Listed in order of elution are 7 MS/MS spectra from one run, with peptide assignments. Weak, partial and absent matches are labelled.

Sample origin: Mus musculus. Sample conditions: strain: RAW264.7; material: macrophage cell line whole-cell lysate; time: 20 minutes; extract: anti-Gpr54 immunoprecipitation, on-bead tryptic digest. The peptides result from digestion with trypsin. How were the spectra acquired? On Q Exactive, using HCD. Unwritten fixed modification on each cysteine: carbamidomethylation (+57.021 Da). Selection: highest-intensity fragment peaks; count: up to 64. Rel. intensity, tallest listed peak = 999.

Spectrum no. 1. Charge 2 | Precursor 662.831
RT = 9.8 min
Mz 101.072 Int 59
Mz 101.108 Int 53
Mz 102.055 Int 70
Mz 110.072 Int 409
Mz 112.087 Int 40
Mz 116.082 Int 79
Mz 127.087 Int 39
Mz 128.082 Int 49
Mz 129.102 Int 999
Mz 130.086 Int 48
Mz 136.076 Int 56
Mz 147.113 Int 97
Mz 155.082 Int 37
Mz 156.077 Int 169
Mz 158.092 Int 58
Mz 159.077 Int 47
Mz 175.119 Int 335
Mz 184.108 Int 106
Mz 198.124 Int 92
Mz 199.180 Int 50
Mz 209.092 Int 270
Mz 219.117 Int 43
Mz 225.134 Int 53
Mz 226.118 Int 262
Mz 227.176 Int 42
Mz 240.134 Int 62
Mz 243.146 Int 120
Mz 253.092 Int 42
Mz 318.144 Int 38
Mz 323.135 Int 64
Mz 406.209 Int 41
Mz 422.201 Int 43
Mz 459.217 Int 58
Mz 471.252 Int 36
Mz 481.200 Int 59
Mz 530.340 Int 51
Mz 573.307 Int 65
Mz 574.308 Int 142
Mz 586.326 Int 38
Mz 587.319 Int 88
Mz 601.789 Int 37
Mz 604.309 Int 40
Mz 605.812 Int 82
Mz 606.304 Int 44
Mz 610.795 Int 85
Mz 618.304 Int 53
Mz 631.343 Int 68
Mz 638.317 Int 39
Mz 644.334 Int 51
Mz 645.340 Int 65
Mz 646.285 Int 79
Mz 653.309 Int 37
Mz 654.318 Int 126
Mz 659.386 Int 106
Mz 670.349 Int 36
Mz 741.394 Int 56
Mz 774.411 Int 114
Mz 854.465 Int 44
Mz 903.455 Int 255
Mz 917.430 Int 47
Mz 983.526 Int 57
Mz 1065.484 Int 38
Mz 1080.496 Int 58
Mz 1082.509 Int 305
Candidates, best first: {"[+43.0058]-SKYEDEINKR": "75%", "SK[+43.0058]YEDEINKR": "10%"}
Explained peaks under the best match:
Mz 101.072 Int 59 <?>
Mz 101.108 Int 53 <K immonium>
Mz 102.055 Int 70 <E immonium>
Mz 110.072 Int 409 <?>
Mz 112.087 Int 40 <R-NH3 immonium>
Mz 116.082 Int 79 <?>
Mz 127.087 Int 39 <?>
Mz 128.082 Int 49 <?>
Mz 129.102 Int 999 <?>
Mz 130.086 Int 48 <?>
Mz 136.076 Int 56 <Y immonium>
Mz 147.113 Int 97 <?>
Mz 155.082 Int 37 <?>
Mz 156.077 Int 169 <?>
Mz 158.092 Int 58 <y1-NH3+>
Mz 159.077 Int 47 <?>
Mz 175.119 Int 335 <y1+>
Mz 184.108 Int 106 <?>
Mz 198.124 Int 92 <?>
Mz 199.180 Int 50 <?>
Mz 209.092 Int 270 <?>
Mz 219.117 Int 43 <?>
Mz 225.134 Int 53 <?>
Mz 226.118 Int 262 <?>
Mz 227.176 Int 42 <?>
Mz 240.134 Int 62 <?>
Mz 243.146 Int 120 <?>
Mz 253.092 Int 42 <?>
Mz 318.144 Int 38 <?>
Mz 323.135 Int 64 <?>
Mz 406.209 Int 41 <?>
Mz 422.201 Int 43 <b3+>
Mz 459.217 Int 58 <?>
Mz 471.252 Int 36 <?>
Mz 481.200 Int 59 <?>
Mz 530.340 Int 51 <y4+>
Mz 573.307 Int 65 <?>
Mz 574.308 Int 142 <?>
Mz 586.326 Int 38 <?>
Mz 587.319 Int 88 <?>
Mz 601.789 Int 37 <?>
Mz 604.309 Int 40 <?>
Mz 605.812 Int 82 <?>
Mz 606.304 Int 44 <?>
Mz 610.795 Int 85 <?>
Mz 618.304 Int 53 <?>
Mz 631.343 Int 68 <?>
Mz 638.317 Int 39 <?>
Mz 644.334 Int 51 <?>
Mz 645.340 Int 65 <?>
Mz 646.285 Int 79 <?>
Mz 653.309 Int 37 <?>
Mz 654.318 Int 126 <precursor-NH3++>
Mz 659.386 Int 106 <y5+>
Mz 670.349 Int 36 <?>
Mz 741.394 Int 56 <?>
Mz 774.411 Int 114 <y6+>
Mz 854.465 Int 44 <?>
Mz 903.455 Int 255 <y7+>
Mz 917.430 Int 47 <?>
Mz 983.526 Int 57 <?>
Mz 1065.484 Int 38 <?>
Mz 1080.496 Int 58 <?>
Mz 1082.509 Int 305 <?>

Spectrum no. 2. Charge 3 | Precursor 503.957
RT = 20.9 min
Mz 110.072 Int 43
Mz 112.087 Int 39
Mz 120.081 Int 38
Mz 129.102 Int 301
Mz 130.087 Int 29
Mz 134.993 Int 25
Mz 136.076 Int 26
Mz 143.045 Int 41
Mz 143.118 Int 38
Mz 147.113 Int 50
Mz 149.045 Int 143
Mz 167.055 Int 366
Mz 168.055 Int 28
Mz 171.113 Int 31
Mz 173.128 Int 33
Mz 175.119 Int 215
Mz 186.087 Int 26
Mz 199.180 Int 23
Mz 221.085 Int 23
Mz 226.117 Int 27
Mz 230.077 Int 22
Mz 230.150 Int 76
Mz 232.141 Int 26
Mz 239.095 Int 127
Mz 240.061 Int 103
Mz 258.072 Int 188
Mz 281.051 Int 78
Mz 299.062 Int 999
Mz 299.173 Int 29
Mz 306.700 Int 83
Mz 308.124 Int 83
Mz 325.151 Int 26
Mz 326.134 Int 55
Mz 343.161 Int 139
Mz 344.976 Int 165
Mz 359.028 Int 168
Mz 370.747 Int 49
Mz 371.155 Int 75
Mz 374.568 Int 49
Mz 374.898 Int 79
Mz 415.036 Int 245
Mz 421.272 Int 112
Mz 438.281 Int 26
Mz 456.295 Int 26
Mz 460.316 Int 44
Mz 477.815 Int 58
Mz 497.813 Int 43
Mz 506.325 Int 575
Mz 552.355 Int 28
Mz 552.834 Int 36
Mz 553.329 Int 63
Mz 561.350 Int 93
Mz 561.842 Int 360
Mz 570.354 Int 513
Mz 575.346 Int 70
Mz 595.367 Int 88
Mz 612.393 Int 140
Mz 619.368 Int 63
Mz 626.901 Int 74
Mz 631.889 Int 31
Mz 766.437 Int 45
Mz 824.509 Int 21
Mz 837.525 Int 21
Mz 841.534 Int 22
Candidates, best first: {"[+27.9949]-DNIQGITKPAIRR": "80%"}
Explained peaks:
Mz 110.072 Int 43 <?>
Mz 112.087 Int 39 <R-NH3 immonium>
Mz 120.081 Int 38 <?>
Mz 129.102 Int 301 <?>
Mz 130.087 Int 29 <?>
Mz 134.993 Int 25 <?>
Mz 136.076 Int 26 <?>
Mz 143.045 Int 41 <?>
Mz 143.118 Int 38 <int. GI-CO>
Mz 147.113 Int 50 <?>
Mz 149.045 Int 143 <?>
Mz 167.055 Int 366 <?>
Mz 168.055 Int 28 <?>
Mz 171.113 Int 31 <int. GI>
Mz 173.128 Int 33 <?>
Mz 175.119 Int 215 <y1+>
Mz 186.087 Int 26 <int. QG>
Mz 199.180 Int 23 <?>
Mz 221.085 Int 23 <?>
Mz 226.117 Int 27 <?>
Mz 230.077 Int 22 <a2+>
Mz 230.150 Int 76 <int. TK>
Mz 232.141 Int 26 <?>
Mz 239.095 Int 127 <?>
Mz 240.061 Int 103 <b2-H2O+>
Mz 258.072 Int 188 <b2+>
Mz 281.051 Int 78 <?>
Mz 299.062 Int 999 <?>
Mz 299.173 Int 29 <int. IQG>
Mz 306.700 Int 83 <y5++>
Mz 308.124 Int 83 <?>
Mz 325.151 Int 26 <?>
Mz 326.134 Int 55 <?>
Mz 343.161 Int 139 <a3+>
Mz 344.976 Int 165 <?>
Mz 359.028 Int 168 <?>
Mz 370.747 Int 49 <y6++>
Mz 371.155 Int 75 <b3+>
Mz 374.568 Int 49 <?>
Mz 374.898 Int 79 <?>
Mz 415.036 Int 245 <?>
Mz 421.272 Int 112 <y7++>
Mz 438.281 Int 26 <int. PAIR>
Mz 456.295 Int 26 <?>
Mz 460.316 Int 44 <?>
Mz 477.815 Int 58 <y8++>
Mz 497.813 Int 43 <y9-NH3++>
Mz 506.325 Int 575 <y9++>
Mz 552.355 Int 28 <?>
Mz 552.834 Int 36 <?>
Mz 553.329 Int 63 <?>
Mz 561.350 Int 93 <y10-H2O++>
Mz 561.842 Int 360 <y10-NH3++>
Mz 570.354 Int 513 <y10++>
Mz 575.346 Int 70 <?>
Mz 595.367 Int 88 <y5-NH3+>
Mz 612.393 Int 140 <y5+>
Mz 619.368 Int 63 <?>
Mz 626.901 Int 74 <y11++>
Mz 631.889 Int 31 <?>
Mz 766.437 Int 45 <?>
Mz 824.509 Int 21 <y7-NH3+>
Mz 837.525 Int 21 <?>
Mz 841.534 Int 22 <y7+>

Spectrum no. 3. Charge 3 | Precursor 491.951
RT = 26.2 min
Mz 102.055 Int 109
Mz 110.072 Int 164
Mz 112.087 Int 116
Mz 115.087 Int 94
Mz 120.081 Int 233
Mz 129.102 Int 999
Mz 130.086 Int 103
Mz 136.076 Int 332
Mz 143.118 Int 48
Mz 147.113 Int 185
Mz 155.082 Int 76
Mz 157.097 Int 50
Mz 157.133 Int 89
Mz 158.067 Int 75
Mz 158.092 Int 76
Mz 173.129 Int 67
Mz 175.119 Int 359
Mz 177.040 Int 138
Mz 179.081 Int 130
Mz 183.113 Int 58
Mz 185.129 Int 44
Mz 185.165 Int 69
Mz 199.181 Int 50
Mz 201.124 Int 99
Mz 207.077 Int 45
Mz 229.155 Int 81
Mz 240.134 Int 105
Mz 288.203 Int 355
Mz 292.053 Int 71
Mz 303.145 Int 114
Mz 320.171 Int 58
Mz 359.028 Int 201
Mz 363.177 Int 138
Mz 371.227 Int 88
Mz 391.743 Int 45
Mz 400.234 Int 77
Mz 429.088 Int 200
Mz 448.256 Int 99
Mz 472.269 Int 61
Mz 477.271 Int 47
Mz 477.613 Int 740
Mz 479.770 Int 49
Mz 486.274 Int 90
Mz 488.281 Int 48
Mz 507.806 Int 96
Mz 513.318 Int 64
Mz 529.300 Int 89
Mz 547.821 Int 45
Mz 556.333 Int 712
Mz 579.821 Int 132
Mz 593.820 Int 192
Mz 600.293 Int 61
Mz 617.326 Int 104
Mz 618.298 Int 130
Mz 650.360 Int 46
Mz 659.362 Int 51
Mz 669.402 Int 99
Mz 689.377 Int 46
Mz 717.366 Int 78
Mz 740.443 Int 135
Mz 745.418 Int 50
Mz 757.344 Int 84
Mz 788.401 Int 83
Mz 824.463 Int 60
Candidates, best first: {"[+43.0058]-YRPGTVALREIR": "85%"}
Explained peaks:
Mz 102.055 Int 109 <E immonium>
Mz 110.072 Int 164 <?>
Mz 112.087 Int 116 <R-NH3 immonium>
Mz 115.087 Int 94 <?>
Mz 120.081 Int 233 <?>
Mz 129.102 Int 999 <?>
Mz 130.086 Int 103 <?>
Mz 136.076 Int 332 <Y immonium>
Mz 143.118 Int 48 <?>
Mz 147.113 Int 185 <?>
Mz 155.082 Int 76 <?>
Mz 157.097 Int 50 <?>
Mz 157.133 Int 89 <?>
Mz 158.067 Int 75 <?>
Mz 158.092 Int 76 <y1-NH3+>
Mz 173.129 Int 67 <?>
Mz 175.119 Int 359 <y1+>
Mz 177.040 Int 138 <?>
Mz 179.081 Int 130 <a1+>
Mz 183.113 Int 58 <?>
Mz 185.129 Int 44 <?>
Mz 185.165 Int 69 <?>
Mz 199.181 Int 50 <?>
Mz 201.124 Int 99 <?>
Mz 207.077 Int 45 <b1+>
Mz 229.155 Int 81 <?>
Mz 240.134 Int 105 <?>
Mz 288.203 Int 355 <y2+>
Mz 292.053 Int 71 <?>
Mz 303.145 Int 114 <?>
Mz 320.171 Int 58 <?>
Mz 359.028 Int 201 <?>
Mz 363.177 Int 138 <b2+>
Mz 371.227 Int 88 <y10+++>
Mz 391.743 Int 45 <?>
Mz 400.234 Int 77 <?>
Mz 429.088 Int 200 <?>
Mz 448.256 Int 99 <?>
Mz 472.269 Int 61 <?>
Mz 477.271 Int 47 <?>
Mz 477.613 Int 740 <?>
Mz 479.770 Int 49 <?>
Mz 486.274 Int 90 <precursor-NH3+++>
Mz 488.281 Int 48 <?>
Mz 507.806 Int 96 <y9++>
Mz 513.318 Int 64 <?>
Mz 529.300 Int 89 <b9++>
Mz 547.821 Int 45 <y10-NH3++>
Mz 556.333 Int 712 <y10++>
Mz 579.821 Int 132 <?>
Mz 593.820 Int 192 <b10++>
Mz 600.293 Int 61 <b5-H2O+>
Mz 617.326 Int 104 <?>
Mz 618.298 Int 130 <b5+>
Mz 650.360 Int 46 <b11++>
Mz 659.362 Int 51 <?>
Mz 669.402 Int 99 <y5-NH3+>
Mz 689.377 Int 46 <a6+>
Mz 717.366 Int 78 <b6+>
Mz 740.443 Int 135 <y6-NH3+>
Mz 745.418 Int 50 <?>
Mz 757.344 Int 84 <?>
Mz 788.401 Int 83 <b7+>
Mz 824.463 Int 60 <?>

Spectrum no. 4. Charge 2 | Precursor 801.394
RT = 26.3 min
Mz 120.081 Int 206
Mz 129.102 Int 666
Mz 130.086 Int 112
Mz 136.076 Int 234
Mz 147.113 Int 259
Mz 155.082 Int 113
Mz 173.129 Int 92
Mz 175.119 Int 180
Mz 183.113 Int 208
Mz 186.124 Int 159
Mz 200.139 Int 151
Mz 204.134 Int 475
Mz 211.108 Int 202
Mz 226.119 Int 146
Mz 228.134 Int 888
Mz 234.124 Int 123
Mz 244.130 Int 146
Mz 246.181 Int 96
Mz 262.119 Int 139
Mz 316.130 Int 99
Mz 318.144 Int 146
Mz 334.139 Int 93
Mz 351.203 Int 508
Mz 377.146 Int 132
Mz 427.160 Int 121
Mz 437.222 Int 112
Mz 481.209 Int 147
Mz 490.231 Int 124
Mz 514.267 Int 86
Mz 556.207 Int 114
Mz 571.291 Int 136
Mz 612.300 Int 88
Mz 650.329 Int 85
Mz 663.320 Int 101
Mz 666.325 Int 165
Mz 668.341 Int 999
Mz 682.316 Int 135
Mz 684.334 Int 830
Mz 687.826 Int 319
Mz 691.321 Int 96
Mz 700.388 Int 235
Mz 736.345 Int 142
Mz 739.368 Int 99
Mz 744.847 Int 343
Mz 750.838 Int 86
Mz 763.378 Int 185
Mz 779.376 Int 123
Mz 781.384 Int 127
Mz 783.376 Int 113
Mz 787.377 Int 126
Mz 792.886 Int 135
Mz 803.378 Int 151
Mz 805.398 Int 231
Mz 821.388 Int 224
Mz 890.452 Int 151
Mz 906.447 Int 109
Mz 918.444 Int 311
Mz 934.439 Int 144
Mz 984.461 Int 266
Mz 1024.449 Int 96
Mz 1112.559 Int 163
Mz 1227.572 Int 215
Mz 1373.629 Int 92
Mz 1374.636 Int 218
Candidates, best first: {"INFDKYHP[+15.9949]GYFGK": "65%", "INFDKYH[+15.9949]PGYFGK": "10%"}
Explained peaks under the best match:
Mz 120.081 Int 206 <F immonium>
Mz 129.102 Int 666 <y1-H2O+>
Mz 130.086 Int 112 <y1-NH3+>
Mz 136.076 Int 234 <Y immonium>
Mz 147.113 Int 259 <y1+>
Mz 155.082 Int 113 <?>
Mz 173.129 Int 92 <?>
Mz 175.119 Int 180 <?>
Mz 183.113 Int 208 <?>
Mz 186.124 Int 159 <y2-H2O+>
Mz 200.139 Int 151 <a2+>
Mz 204.134 Int 475 <y2+>
Mz 211.108 Int 202 <b2-NH3+>
Mz 226.119 Int 146 <?>
Mz 228.134 Int 888 <b2+>
Mz 234.124 Int 123 <int. NF-CO>
Mz 244.130 Int 146 <int. DK>
Mz 246.181 Int 96 <?>
Mz 262.119 Int 139 <int. NF>
Mz 316.130 Int 99 <?>
Mz 318.144 Int 146 <?>
Mz 334.139 Int 93 <int. P[+15.9949]GY>
Mz 351.203 Int 508 <y3+>
Mz 377.146 Int 132 <int. NFD>
Mz 427.160 Int 121 <?>
Mz 437.222 Int 112 <?>
Mz 481.209 Int 147 <int. P[+15.9949]GYF>
Mz 490.231 Int 124 <b4+>
Mz 514.267 Int 86 <y4+>
Mz 556.207 Int 114 <?>
Mz 571.291 Int 136 <y5+>
Mz 612.300 Int 88 <?>
Mz 650.329 Int 85 <?>
Mz 663.320 Int 101 <?>
Mz 666.325 Int 165 <?>
Mz 668.341 Int 999 <?>
Mz 682.316 Int 135 <?>
Mz 684.334 Int 830 <y6+>
Mz 687.826 Int 319 <y11++>
Mz 691.321 Int 96 <b11-NH3++>
Mz 700.388 Int 235 <?>
Mz 736.345 Int 142 <y12-NH3++>
Mz 739.368 Int 99 <?>
Mz 744.847 Int 343 <y12++>
Mz 750.838 Int 86 <?>
Mz 763.378 Int 185 <b6-H2O+>
Mz 779.376 Int 123 <?>
Mz 781.384 Int 127 <b6+>
Mz 783.376 Int 113 <?>
Mz 787.377 Int 126 <?>
Mz 792.886 Int 135 <precursor-NH3++>
Mz 803.378 Int 151 <?>
Mz 805.398 Int 231 <?>
Mz 821.388 Int 224 <y7+>
Mz 890.452 Int 151 <a7+>
Mz 906.447 Int 109 <?>
Mz 918.444 Int 311 <b7+>
Mz 934.439 Int 144 <?>
Mz 984.461 Int 266 <y8+>
Mz 1024.449 Int 96 <?>
Mz 1112.559 Int 163 <y9+>
Mz 1227.572 Int 215 <y10+>
Mz 1373.629 Int 92 <?>
Mz 1374.636 Int 218 <y11+>

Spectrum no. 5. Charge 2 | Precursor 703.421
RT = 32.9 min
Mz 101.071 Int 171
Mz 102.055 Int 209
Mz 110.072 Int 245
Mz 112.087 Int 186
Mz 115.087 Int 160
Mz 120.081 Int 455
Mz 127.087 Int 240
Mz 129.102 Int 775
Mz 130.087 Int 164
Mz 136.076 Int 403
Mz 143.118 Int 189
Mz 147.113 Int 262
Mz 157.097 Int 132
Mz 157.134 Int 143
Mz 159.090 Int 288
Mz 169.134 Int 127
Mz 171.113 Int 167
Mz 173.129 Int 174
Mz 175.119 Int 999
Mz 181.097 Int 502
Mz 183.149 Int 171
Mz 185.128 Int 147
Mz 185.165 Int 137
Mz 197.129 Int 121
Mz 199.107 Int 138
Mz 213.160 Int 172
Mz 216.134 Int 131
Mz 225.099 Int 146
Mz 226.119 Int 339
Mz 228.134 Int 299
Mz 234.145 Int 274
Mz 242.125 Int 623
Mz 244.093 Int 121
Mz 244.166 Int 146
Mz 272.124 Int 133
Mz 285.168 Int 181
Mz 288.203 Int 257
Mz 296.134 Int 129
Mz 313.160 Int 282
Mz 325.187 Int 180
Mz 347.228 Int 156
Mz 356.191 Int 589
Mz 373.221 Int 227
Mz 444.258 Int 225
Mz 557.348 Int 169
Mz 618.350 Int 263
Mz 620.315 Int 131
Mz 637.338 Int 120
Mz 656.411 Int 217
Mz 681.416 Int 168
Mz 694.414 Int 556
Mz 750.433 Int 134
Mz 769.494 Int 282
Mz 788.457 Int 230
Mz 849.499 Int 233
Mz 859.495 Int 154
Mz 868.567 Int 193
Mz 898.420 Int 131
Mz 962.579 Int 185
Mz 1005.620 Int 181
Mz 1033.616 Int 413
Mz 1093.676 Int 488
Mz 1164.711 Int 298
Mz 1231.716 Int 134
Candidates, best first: {"[+27.9949]-GRAPQVLVLAPTR": "85%"}
From protein: Nucleolar RNA helicase 2 (Ddx21, Q9JIK5); Taxon: Mus musculus
Explained peaks:
Mz 101.071 Int 171 <Q immonium>
Mz 102.055 Int 209 <?>
Mz 110.072 Int 245 <?>
Mz 112.087 Int 186 <R-NH3 immonium>
Mz 115.087 Int 160 <?>
Mz 120.081 Int 455 <?>
Mz 127.087 Int 240 <?>
Mz 129.102 Int 775 <?>
Mz 130.087 Int 164 <?>
Mz 136.076 Int 403 <?>
Mz 143.118 Int 189 <?>
Mz 147.113 Int 262 <?>
Mz 157.097 Int 132 <?>
Mz 157.134 Int 143 <int. LA-CO>
Mz 159.090 Int 288 <?>
Mz 169.134 Int 127 <?>
Mz 171.113 Int 167 <int. PT-CO>
Mz 173.129 Int 174 <?>
Mz 175.119 Int 999 <y1+>
Mz 181.097 Int 502 <int. PT-H2O>
Mz 183.149 Int 171 <?>
Mz 185.128 Int 147 <int. LA>
Mz 185.165 Int 137 <int. VL-CO>
Mz 197.129 Int 121 <?>
Mz 199.107 Int 138 <int. PT>
Mz 213.160 Int 172 <int. VL>
Mz 216.134 Int 131 <?>
Mz 225.099 Int 146 <b2-NH3+>
Mz 226.119 Int 339 <int. PQ>
Mz 228.134 Int 299 <int. QV>
Mz 234.145 Int 274 <?>
Mz 242.125 Int 623 <b2+>
Mz 244.093 Int 121 <?>
Mz 244.166 Int 146 <?>
Mz 272.124 Int 133 <?>
Mz 285.168 Int 181 <a3+>
Mz 288.203 Int 257 <?>
Mz 296.134 Int 129 <b3-NH3+>
Mz 313.160 Int 282 <b3+>
Mz 325.187 Int 180 <int. PQV>
Mz 347.228 Int 156 <?>
Mz 356.191 Int 589 <y3-NH3+>
Mz 373.221 Int 227 <y3+>
Mz 444.258 Int 225 <y4+>
Mz 557.348 Int 169 <y5+>
Mz 618.350 Int 263 <?>
Mz 620.315 Int 131 <b6-NH3+>
Mz 637.338 Int 120 <b6+>
Mz 656.411 Int 217 <y6+>
Mz 681.416 Int 168 <?>
Mz 694.414 Int 556 <precursor-H2O++>
Mz 750.433 Int 134 <b7+>
Mz 769.494 Int 282 <y7+>
Mz 788.457 Int 230 <?>
Mz 849.499 Int 233 <b8+>
Mz 859.495 Int 154 <?>
Mz 868.567 Int 193 <y8+>
Mz 898.420 Int 131 <?>
Mz 962.579 Int 185 <b9+>
Mz 1005.620 Int 181 <a10+>
Mz 1033.616 Int 413 <b10+>
Mz 1093.676 Int 488 <y10+>
Mz 1164.711 Int 298 <y11+>
Mz 1231.716 Int 134 <b12+>

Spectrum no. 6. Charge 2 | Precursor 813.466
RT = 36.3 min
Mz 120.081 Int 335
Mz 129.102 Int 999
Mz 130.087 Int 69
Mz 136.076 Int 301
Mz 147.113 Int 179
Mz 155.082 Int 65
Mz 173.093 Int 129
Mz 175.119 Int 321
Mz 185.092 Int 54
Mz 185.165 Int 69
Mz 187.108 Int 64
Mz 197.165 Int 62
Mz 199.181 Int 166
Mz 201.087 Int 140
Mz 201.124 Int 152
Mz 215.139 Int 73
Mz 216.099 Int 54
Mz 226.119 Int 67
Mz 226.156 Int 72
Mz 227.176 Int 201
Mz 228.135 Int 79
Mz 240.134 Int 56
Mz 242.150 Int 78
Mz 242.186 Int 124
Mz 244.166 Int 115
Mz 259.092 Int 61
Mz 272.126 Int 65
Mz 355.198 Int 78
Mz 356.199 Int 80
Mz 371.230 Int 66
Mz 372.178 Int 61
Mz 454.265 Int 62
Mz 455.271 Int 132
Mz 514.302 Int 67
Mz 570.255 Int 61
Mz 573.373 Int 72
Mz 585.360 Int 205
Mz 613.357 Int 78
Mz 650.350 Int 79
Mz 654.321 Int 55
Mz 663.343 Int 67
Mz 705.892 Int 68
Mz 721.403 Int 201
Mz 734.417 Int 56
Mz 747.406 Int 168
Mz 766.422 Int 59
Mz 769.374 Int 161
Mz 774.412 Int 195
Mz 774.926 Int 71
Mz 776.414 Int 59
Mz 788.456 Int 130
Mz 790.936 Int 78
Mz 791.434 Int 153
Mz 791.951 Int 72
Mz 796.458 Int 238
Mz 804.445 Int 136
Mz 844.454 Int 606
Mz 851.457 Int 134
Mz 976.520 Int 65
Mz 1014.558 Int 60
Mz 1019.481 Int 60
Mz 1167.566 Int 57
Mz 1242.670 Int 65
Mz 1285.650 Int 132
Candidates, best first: none found

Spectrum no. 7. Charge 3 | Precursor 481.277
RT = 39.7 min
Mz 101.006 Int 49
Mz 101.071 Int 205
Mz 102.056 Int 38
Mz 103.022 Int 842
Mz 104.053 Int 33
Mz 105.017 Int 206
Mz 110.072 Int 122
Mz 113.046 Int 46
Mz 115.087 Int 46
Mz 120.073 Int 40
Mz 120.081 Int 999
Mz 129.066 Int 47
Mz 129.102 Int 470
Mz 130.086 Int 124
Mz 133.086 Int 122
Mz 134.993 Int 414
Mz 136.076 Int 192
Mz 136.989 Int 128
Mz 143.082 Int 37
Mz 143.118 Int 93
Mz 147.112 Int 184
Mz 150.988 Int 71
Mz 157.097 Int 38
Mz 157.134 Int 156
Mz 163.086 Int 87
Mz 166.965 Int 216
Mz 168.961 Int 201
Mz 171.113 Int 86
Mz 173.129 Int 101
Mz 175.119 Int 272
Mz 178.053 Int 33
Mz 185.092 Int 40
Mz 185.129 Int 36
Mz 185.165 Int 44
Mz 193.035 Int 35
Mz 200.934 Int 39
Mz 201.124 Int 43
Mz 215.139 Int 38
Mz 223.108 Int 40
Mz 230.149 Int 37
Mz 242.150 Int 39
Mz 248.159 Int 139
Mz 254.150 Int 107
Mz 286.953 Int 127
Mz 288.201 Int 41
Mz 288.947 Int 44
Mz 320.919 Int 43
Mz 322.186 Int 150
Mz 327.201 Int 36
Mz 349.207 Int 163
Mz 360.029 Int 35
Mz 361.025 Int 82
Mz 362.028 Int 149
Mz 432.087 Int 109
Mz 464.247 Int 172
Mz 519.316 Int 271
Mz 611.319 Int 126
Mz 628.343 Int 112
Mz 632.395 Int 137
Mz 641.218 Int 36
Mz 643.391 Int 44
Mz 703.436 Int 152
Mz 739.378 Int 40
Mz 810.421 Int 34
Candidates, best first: {"KTSFFQALGITTK": "99%"}
From protein: Large ribosomal subunit protein uL10 (Rplp0, P14869); Taxon: Mus musculus
Explained peaks:
Mz 101.006 Int 49 <?>
Mz 101.071 Int 205 <Q immonium>
Mz 102.056 Int 38 <?>
Mz 103.022 Int 842 <?>
Mz 104.053 Int 33 <?>
Mz 105.017 Int 206 <?>
Mz 110.072 Int 122 <?>
Mz 113.046 Int 46 <?>
Mz 115.087 Int 46 <?>
Mz 120.073 Int 40 <?>
Mz 120.081 Int 999 <F immonium>
Mz 129.066 Int 47 <?>
Mz 129.102 Int 470 <y1-H2O+>
Mz 130.086 Int 124 <y1-NH3+>
Mz 133.086 Int 122 <?>
Mz 134.993 Int 414 <?>
Mz 136.076 Int 192 <?>
Mz 136.989 Int 128 <?>
Mz 143.082 Int 37 <?>
Mz 143.118 Int 93 <?>
Mz 147.112 Int 184 <y1+>
Mz 150.988 Int 71 <?>
Mz 157.097 Int 38 <?>
Mz 157.134 Int 156 <?>
Mz 163.086 Int 87 <?>
Mz 166.965 Int 216 <?>
Mz 168.961 Int 201 <?>
Mz 171.113 Int 86 <?>
Mz 173.129 Int 101 <?>
Mz 175.119 Int 272 <?>
Mz 178.053 Int 33 <?>
Mz 185.092 Int 40 <?>
Mz 185.129 Int 36 <?>
Mz 185.165 Int 44 <?>
Mz 193.035 Int 35 <?>
Mz 200.934 Int 39 <?>
Mz 201.124 Int 43 <?>
Mz 215.139 Int 38 <?>
Mz 223.108 Int 40 <?>
Mz 230.149 Int 37 <b2+>
Mz 242.150 Int 39 <int. ALG>
Mz 248.159 Int 139 <y2+>
Mz 254.150 Int 107 <?>
Mz 286.953 Int 127 <?>
Mz 288.201 Int 41 <?>
Mz 288.947 Int 44 <?>
Mz 320.919 Int 43 <?>
Mz 322.186 Int 150 <?>
Mz 327.201 Int 36 <?>
Mz 349.207 Int 163 <y3+>
Mz 360.029 Int 35 <?>
Mz 361.025 Int 82 <?>
Mz 362.028 Int 149 <?>
Mz 432.087 Int 109 <?>
Mz 464.247 Int 172 <b4+>
Mz 519.316 Int 271 <y5+>
Mz 611.319 Int 126 <b5+>
Mz 628.343 Int 112 <?>
Mz 632.395 Int 137 <y6+>
Mz 641.218 Int 36 <?>
Mz 643.391 Int 44 <?>
Mz 703.436 Int 152 <y7+>
Mz 739.378 Int 40 <b6+>
Mz 810.421 Int 34 <b7+>